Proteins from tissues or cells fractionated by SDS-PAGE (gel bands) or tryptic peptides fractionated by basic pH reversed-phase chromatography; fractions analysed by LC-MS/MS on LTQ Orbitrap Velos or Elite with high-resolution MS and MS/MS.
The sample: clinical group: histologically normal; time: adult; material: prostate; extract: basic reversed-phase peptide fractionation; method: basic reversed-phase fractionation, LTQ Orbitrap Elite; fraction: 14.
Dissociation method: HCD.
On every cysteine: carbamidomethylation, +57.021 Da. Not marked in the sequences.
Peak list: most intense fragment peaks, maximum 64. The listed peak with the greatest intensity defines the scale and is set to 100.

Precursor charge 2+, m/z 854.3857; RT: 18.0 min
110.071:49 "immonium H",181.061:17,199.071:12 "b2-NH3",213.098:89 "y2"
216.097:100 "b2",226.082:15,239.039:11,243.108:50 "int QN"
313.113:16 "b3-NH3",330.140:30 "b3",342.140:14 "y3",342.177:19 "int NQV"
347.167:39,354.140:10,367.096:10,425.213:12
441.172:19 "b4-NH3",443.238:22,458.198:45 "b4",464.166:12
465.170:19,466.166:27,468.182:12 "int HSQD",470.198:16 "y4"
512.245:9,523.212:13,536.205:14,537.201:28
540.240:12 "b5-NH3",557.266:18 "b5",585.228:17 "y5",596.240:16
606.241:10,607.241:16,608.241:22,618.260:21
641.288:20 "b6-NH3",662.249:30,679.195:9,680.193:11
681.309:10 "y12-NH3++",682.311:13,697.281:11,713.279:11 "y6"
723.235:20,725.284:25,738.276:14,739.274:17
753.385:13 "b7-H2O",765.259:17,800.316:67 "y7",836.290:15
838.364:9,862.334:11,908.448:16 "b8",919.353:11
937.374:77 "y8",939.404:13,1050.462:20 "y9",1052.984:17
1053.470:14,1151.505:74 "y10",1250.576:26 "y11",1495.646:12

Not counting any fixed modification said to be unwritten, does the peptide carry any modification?
No.

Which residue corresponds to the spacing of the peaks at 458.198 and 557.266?
Spacing 99.068 -> valine (V), residue mass 99.068.

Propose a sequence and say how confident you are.
SQNQVTIHSQDQEHG [confident]